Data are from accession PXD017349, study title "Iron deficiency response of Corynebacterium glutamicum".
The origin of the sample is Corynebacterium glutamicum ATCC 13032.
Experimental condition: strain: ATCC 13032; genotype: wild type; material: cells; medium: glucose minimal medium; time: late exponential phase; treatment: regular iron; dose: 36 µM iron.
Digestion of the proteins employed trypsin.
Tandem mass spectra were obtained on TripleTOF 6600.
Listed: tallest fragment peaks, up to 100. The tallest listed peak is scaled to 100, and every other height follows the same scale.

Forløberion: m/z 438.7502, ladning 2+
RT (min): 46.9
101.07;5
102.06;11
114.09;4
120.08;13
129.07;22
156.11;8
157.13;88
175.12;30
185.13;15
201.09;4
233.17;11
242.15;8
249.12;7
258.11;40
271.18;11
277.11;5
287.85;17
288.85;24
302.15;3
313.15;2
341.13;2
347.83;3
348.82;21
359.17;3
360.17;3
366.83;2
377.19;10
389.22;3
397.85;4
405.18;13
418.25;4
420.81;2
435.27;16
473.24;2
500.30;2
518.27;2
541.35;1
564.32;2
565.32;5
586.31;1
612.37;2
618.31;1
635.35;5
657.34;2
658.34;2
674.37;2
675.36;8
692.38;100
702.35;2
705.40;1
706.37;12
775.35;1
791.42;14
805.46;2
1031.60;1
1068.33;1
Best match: AIGAEFIR
Confidence: 0.99
PTMs: none; Monoisotopic mass: 875.4865 Da; Share of listed intensity explained: 65%; From protein: GMP synthase [glutamine-hydrolyzing] (guaA, Q8NSR1); Taxon: Corynebacterium glutamicum; Measured neutral mass: 875.486 Da; Residues the ladder does not order: F6-I7
Fragment ions:
  120.08 imm F
  129.07 int(GA)
  157.13 a2
  175.12 y1
  185.13 b2
  242.15 b3
  258.11 int(GAE)
  271.18 y2-NH3
  405.18 int(GAEF)
  418.25 y3-NH3
  435.27 y3
  564.32 y4
  635.35 y5
  674.37 y6-H2O
  675.36 y6-NH3
  692.38 y6
  805.46 y7